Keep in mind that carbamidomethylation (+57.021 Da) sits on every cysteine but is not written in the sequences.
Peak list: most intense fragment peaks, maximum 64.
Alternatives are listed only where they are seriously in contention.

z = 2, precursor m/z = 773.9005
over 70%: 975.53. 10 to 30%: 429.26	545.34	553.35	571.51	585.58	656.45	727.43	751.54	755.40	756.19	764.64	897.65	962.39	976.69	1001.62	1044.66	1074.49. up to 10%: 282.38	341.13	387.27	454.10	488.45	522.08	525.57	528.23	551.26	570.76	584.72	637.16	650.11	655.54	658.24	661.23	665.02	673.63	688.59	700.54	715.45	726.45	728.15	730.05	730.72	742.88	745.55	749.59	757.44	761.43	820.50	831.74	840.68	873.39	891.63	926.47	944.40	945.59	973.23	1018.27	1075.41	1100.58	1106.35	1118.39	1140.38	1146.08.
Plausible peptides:
1) ANDTTFGLAAGVFTR(+6) | 99%
Modifications: a heavy SILAC label on R15 | Calculated mass: 1545.7883 Da | Precursor error: -1.2 ppm | Cleavages seen: 9 of 14 | Protein match: 4-trimethylaminobutyraldehyde dehydrogenase (Aldh9a1, Q9JLJ2) | Taxon: Mus musculus | Order taken from the database: A1-T5, T14-R15
Peak labels: 282.38: y2; 429.26: y3; 528.23: y4; 585.58: y5; 656.45: y6; 727.43: y7; 820.50: b8; 840.68: y8; 873.39: b9-H2O; 891.63: b9; 897.65: y9; 944.40: b10-H2O; 945.59: b10-NH3; 962.39: b10; 1001.62: b11-H2O; 1044.66: y10; 1100.58: b12-H2O; 1118.39: b12

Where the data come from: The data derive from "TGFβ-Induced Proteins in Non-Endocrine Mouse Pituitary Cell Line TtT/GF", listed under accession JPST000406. Source organism: Mus musculus. Proteolysis: trypsin. Spectrometer: LTQ Orbitrap. Expect fragment mass errors of up to 0.5 m/z.